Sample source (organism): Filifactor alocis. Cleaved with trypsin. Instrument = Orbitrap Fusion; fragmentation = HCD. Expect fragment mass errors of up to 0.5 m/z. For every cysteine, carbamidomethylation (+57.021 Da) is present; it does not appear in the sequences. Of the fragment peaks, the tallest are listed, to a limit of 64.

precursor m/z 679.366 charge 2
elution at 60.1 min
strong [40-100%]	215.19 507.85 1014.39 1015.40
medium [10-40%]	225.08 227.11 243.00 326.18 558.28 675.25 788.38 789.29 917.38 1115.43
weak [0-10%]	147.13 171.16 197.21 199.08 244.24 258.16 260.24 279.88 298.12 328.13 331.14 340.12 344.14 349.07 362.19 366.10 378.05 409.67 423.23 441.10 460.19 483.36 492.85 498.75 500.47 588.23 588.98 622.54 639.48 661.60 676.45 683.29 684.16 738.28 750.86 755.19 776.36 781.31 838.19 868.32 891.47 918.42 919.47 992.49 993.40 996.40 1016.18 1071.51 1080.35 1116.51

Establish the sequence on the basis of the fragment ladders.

The precursor sits at m/z 679.366 with charge 2+, so the neutral mass is 1356.717 Da.

y ladder (C-terminus first), start = water + proton (19.018):
y1 147.13: +128.11 = K/Q
y2 260.24: +113.11 = L/I
y3 331.14: +70.90 = A
y4 460.19: +129.05 = E
y5 588.23: +128.04 = K/Q
y6 675.25: +87.02 = S
y7 788.38: +113.13 = L/I
y8 917.38: +129.00 = E
y9 1014.39: +97.01 = P
y10 1115.43: +101.04 = T
Final y -> MH+: 242.29 = perhaps E + L/I, or K/Q + N (order unknown)

b fragments, read from the N-terminus, starting with one proton (1.007):
b2 243.00: +241.99 = perhaps E + L/I, or K/Q + N (order unknown)
b3 344.14: +101.14 = T
b4 441.10: +96.96 = P
b6 683.29: +242.19 = perhaps E + L/I, or K/Q + N (order unknown)

What the steps support is {241.99}TPELS(K/Q)EAL(K/Q); they leave the rest open. Mass does not tell L from I, so L stands for either.

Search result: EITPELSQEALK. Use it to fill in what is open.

241.99 Da is EI, whose residues add up to 242.127.
The whole peptide comes to 1356.714 Da, against 1356.717 measured.

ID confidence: 0.99
Peak assignments:
  147.13 y1
  260.24 y2
  331.14 y3
  460.19 y4
  588.23 y5
  675.25 y6
  788.38 y7
  917.38 y8
  1014.39 y9
  507.85 y9^2
  1115.43 y10
  558.28 y10^2
  243.00 b2
  344.14 b3
  441.10 b4
  683.29 b6
  996.40 y9-H2O
  225.08 b2-H2O
  326.18 b3-H2O
  423.23 b4-H2O
  1080.35 b10-H2O
  215.19 a2
  676.45 y6 13C
  789.29 y7 13C
  918.42 y8 13C
  1015.40 y9 13C
  1116.51 y10 13C